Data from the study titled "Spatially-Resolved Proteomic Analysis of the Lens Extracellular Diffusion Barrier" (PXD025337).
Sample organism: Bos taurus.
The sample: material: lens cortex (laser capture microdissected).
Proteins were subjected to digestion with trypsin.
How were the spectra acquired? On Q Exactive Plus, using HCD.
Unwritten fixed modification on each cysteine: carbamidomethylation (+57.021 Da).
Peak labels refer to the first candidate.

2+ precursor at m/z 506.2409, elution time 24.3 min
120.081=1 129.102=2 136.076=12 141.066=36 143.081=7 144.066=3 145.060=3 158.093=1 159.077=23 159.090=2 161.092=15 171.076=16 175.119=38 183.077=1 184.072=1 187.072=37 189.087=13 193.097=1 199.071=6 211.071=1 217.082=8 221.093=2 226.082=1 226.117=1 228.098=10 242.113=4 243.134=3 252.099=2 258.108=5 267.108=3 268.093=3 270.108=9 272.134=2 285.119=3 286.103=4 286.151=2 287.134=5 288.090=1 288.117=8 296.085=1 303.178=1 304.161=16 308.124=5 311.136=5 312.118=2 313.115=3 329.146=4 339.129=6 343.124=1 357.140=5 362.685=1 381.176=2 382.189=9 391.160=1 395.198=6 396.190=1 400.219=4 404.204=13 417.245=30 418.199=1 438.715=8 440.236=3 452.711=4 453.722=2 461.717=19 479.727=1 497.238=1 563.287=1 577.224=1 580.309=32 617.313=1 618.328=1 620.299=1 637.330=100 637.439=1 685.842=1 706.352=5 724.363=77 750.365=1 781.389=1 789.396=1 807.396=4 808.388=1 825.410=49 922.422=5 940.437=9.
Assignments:
| m/z | ion |
|---|---|
| 175.12 | y1 |
| 304.16 | y2 |
| 417.25 | y3 |
| 580.31 | y4 |
| 637.33 | y5 |
| 724.36 | y6 |
| 362.69 | y6 2+ |
| 825.41 | y7 |
| 940.44 | y8 |
| 187.07 | b2 |
| 288.12 | b3 |
| 158.09 | y1-NH3 |
| 286.15 | y2-H2O |
| 287.13 | y2-NH3 |
| 400.22 | y3-NH3 |
| 563.29 | y4-NH3 |
| 620.30 | y5-NH3 |
| 706.35 | y6-H2O |
| 807.40 | y7-H2O |
| 808.39 | y7-NH3 |
| 404.20 | y7-H2O 2+ |
| 922.42 | y8-H2O |
| 461.72 | y8-H2O 2+ |
| 270.11 | b3-H2O |
| 357.14 | b4-H2O |
| 577.22 | b6-H2O |
| 159.08 | a2 |
| 497.24 | precursor-H2O 2+ |
| 145.06 | internal SG |
| 161.09 | internal TS-CO |
| 171.08 | internal TS-H2O |
| 189.09 | internal TS |
| 193.10 | internal GY-CO |
| 199.07 | internal DT-H2O |
| 217.08 | internal DT |
| 221.09 | internal GY |
| 243.13 | internal LE |
| 308.12 | internal SGY |
| 136.08 | imm Y |
Call: ADTSGYLER, 0.99
Mods: none; Calculated monoisotopic mass: 1010.4669 Da; Mass error: +0.4 ppm; Precursor neutral mass: 1010.467 Da; Order taken from the database: none